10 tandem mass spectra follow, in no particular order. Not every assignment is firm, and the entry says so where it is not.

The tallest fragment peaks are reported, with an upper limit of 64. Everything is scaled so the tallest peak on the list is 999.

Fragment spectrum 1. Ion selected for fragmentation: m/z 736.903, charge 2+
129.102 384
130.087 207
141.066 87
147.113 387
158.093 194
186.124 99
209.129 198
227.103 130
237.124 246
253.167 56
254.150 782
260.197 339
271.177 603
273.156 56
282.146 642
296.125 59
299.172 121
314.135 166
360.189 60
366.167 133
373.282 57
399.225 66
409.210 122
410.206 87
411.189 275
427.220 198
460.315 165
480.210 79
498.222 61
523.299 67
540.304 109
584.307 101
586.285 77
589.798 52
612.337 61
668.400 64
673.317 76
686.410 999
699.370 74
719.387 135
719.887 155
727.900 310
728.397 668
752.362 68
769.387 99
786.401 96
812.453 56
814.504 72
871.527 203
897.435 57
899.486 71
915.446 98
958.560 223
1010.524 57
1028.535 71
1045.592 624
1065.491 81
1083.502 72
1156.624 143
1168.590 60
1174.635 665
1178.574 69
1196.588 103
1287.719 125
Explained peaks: -
Possible identities: no confident match

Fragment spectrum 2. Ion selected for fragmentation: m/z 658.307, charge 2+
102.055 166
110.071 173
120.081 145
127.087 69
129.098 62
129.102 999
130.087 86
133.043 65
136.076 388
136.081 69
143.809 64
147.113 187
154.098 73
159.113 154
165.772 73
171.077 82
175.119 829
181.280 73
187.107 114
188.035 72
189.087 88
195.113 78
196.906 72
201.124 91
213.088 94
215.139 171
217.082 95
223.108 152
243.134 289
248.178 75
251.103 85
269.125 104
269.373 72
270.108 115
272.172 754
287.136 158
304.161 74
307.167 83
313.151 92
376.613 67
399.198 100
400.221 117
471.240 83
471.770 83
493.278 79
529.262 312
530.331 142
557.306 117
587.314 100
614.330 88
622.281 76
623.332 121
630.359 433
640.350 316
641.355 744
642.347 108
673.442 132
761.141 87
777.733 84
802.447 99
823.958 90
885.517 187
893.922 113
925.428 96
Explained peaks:
175.119	y(1)
272.172	y(2)
642.347	y(5)
217.082	b(2)
102.055	a(1)
189.087	a(2)
136.076	immonium Y
Possible identities:
1) ESYLT(+79.97)LQEPR (confidence 75%)
2) ESY(+79.97)LTLQEPR (confidence 15%)
3) ES(+79.97)YLTLQEPR (confidence 5%)
Same sequence; the site is what is uncertain.

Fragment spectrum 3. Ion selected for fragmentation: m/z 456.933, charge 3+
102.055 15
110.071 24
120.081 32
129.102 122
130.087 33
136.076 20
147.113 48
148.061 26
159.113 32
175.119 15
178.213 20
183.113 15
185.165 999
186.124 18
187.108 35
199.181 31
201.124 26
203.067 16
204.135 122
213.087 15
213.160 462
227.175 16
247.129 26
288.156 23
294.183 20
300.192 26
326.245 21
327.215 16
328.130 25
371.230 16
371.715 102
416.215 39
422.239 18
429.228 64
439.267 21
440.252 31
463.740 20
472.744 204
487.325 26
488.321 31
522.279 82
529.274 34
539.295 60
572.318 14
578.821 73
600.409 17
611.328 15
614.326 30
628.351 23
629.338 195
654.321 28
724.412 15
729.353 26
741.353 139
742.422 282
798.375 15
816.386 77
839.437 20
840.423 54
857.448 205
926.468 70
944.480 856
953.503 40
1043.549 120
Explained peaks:
147.113	y(1)
294.183	y(2)
204.135	y(3)++
522.279	y(4)
1043.549	y(8)
578.821	y(9)++
628.351	y(10)++
213.160	b(2)
326.245	b(3)
129.102	y(1)-H2O
130.087	y(1)-NH3
185.165	a(2)
120.081	immonium F
Possible identities:
1) LVLS(+79.97)IKLN(+0.98)IFK (confidence 99%)

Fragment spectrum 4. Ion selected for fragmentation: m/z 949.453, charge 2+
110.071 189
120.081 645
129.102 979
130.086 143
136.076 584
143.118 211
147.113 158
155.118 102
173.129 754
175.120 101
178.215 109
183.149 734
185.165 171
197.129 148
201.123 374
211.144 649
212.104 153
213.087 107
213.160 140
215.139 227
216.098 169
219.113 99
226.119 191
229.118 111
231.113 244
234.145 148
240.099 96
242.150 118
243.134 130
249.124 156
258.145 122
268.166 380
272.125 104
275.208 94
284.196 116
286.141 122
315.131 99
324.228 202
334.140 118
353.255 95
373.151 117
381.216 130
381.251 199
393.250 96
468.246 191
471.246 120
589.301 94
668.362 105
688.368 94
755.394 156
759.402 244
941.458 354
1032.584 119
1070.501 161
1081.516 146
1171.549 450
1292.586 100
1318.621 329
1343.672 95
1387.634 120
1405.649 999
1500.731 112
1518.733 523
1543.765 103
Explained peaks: -
Possible identities: no confident match

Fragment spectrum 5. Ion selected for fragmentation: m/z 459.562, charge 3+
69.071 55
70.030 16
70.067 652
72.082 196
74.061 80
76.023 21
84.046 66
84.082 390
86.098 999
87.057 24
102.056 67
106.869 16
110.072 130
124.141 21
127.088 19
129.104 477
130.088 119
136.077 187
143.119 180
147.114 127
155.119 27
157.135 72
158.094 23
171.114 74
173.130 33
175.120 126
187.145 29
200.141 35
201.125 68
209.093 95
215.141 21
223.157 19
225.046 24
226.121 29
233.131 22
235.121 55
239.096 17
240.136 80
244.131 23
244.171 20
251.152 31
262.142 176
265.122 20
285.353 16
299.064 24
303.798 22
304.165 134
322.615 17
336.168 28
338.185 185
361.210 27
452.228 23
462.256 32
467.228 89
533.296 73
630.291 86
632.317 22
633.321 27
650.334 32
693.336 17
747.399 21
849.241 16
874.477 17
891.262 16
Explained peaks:
147.114	y(1)
74.061	y(1)++
262.142	y(2)
361.210	y(3)
462.256	y(4)
533.296	y(5)
171.114	b(1)
129.104	y(1)-H2O
130.088	y(1)-NH3
244.131	y(2)-H2O
143.119	a(1)
72.082	immonium V
84.082	immonium K-NH3
86.098	immonium L/I
87.057	immonium N
110.072	immonium H
Possible identities:
1) (+42.01)-KT(+79.97)NLHKATVN(+0.98)K (confidence 98%)

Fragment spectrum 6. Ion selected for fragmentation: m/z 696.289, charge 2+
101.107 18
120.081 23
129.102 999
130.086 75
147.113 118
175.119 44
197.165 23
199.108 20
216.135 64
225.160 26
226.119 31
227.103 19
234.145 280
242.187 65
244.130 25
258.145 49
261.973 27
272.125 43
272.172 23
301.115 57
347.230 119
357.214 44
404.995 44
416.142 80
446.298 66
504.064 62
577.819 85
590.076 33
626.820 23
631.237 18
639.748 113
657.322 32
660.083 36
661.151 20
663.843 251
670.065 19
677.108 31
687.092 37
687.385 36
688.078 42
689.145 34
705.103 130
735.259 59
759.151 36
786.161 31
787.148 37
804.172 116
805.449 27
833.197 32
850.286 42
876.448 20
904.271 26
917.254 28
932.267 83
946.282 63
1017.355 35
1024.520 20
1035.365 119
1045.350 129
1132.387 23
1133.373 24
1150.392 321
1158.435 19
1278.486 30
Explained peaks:
147.113	y(1)
234.145	y(2)
347.230	y(3)
805.449	y(7)
917.254	b(7)
1045.350	b(8)
1158.435	b(9)
129.102	y(1)-H2O
130.086	y(1)-NH3
216.135	y(2)-H2O
1017.355	a(8)
101.107	immonium K
120.081	immonium F
Possible identities:
1) (+42.01)-DFN(+0.98)S(+79.97)SDQKLSK (confidence 65%)
2) (+42.01)-DFNS(+79.97)SDQKLSK with an M+1 precursor (confidence 15%)
3) (+42.01)-DFNS(+79.97)SDQ(+0.98)KLSK (confidence 10%)
4) (+42.01)-DFN(+0.98)SS(+79.97)DQKLSK (confidence 5%)

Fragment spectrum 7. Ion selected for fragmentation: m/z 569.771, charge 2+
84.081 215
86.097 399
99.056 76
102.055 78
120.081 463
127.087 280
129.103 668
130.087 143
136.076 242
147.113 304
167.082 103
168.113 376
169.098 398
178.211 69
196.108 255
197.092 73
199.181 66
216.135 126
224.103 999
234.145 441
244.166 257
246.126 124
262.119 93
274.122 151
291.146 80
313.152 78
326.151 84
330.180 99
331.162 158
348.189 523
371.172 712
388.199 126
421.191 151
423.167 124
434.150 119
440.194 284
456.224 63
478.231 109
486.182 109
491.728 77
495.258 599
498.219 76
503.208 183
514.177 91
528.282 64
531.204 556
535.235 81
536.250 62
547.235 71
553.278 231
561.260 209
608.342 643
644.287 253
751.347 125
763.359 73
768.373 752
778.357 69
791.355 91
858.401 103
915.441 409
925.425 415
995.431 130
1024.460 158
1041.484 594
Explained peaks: -
Possible identities: no confident match

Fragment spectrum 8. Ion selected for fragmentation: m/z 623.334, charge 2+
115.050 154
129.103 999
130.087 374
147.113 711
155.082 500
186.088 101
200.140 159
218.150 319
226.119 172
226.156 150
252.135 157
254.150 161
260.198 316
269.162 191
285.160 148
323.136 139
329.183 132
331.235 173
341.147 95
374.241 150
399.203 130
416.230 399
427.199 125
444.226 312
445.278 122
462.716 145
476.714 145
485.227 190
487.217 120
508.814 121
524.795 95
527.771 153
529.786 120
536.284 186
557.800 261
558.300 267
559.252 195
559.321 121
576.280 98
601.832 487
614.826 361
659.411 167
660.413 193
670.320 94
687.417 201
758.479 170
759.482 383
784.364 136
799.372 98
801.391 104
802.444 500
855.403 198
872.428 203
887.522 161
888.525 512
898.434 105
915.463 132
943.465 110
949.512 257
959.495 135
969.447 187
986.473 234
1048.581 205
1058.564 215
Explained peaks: -
Possible identities: no peptide assigned

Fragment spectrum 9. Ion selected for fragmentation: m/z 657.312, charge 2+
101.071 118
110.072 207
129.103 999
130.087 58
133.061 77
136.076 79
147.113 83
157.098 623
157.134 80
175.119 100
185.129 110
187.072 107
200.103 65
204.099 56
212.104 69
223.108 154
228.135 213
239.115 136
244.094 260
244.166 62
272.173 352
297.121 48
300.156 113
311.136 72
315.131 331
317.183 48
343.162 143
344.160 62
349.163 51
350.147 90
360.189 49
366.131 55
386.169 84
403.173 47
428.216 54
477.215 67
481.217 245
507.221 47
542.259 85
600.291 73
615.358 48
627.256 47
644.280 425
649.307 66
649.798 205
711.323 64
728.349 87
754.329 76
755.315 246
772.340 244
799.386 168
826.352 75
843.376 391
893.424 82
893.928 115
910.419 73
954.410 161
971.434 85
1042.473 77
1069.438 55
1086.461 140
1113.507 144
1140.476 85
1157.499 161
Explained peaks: -
Possible identities: unidentified

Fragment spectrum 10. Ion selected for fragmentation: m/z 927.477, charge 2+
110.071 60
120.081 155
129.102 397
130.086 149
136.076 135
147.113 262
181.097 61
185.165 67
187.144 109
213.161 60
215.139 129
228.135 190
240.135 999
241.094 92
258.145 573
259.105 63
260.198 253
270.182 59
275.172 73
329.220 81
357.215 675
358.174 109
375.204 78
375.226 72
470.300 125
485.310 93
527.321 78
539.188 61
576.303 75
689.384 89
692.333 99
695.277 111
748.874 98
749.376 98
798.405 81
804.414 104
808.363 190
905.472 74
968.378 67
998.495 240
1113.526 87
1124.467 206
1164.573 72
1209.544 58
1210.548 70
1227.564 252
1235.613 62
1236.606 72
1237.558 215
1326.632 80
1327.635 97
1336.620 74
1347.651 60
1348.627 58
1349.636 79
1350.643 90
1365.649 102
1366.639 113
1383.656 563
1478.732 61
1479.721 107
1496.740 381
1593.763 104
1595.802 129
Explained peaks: -
Possible identities: unidentified

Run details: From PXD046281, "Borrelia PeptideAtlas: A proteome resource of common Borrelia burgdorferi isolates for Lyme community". Organism(s): Borreliella burgdorferi.